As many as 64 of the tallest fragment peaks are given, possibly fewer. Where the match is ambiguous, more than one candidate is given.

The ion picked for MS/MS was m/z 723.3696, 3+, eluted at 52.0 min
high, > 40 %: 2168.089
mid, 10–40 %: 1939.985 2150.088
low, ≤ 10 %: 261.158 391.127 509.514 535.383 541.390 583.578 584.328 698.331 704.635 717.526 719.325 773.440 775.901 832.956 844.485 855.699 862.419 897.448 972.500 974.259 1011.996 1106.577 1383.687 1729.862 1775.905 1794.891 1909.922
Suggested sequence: EVFEIALQNEIAVTQAINK, carrying a calcium ion in place of two protons (+37.947 Da) at an undetermined site 0.40; something else 0.60
Fragment matches:
ion	m/z
y2	261.158
y7	773.440
y14(2+)	775.901
y8	844.485
y16-NH3	1775.905
b16	1794.891
y17	1939.985
p	2168.089

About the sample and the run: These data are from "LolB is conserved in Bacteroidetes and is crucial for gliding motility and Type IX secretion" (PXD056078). The sample is from Flavobacterium johnsoniae. Outer membrane fractions of Flavobacterium johnsoniae wild type and lolA1 or lolB1 deletion strains grown in rich CYE medium were compared by label-free proteomics. The aim was to see which outer membrane proteins and lipoproteins, especially gliding and Type IX secretion components, depend on LolA1 and LolB1. Protein cleavage by trypsin. The data come from timsTOF Pro.